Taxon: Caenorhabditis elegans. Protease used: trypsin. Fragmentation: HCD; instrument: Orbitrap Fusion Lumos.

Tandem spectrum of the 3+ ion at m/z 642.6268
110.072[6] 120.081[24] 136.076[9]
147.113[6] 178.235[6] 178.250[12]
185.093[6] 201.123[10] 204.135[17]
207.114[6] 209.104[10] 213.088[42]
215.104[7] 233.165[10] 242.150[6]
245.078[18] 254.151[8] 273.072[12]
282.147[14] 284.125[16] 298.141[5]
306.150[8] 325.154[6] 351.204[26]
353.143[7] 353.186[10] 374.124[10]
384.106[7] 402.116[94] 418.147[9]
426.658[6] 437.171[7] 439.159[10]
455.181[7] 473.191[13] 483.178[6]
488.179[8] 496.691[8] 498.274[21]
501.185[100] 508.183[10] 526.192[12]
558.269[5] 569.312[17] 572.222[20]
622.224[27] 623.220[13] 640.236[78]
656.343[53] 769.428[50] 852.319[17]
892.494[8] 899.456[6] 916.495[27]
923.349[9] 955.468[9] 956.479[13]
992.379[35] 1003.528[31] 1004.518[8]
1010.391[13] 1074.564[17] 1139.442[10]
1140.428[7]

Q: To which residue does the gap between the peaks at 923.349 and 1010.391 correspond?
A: gap=87.042; residue=serine (S); residue mass=87.032

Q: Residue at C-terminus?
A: Lysine, written K.

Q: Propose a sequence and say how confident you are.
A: HADDSNPDASFLSAFFGK (confidence 99%)

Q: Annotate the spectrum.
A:
| m/z | ion |
|---|---|
| 110.072 | H immonium |
| 120.081 | F immonium |
| 147.113 | y1 |
| 185.093 | internal PD-28 |
| 201.123 | internal LS |
| 204.135 | y2 |
| 209.104 | b2 |
| 213.088 | internal PD |
| 284.125 | internal PDA |
| 351.204 | y3 |
| 418.147 | b8-17(2+) |
| 426.658 | b8(2+) |
| 439.159 | b4 |
| 496.691 | b10-18(2+) |
| 498.274 | y4 |
| 508.183 | b5-18 |
| 526.192 | b5 |
| 569.312 | y5 |
| 622.224 | b6-18 |
| 640.236 | b6 |
| 656.343 | y6 |
| 769.428 | y7 |
| 852.319 | b8 |
| 916.495 | y8 |
| 923.349 | b9 |
| 992.379 | b10-18 |
| 1003.528 | y9 |
| 1010.391 | b10 |
| 1074.564 | y10 |
| 1139.442 | b11-18 |
| 1140.428 | b11-17 |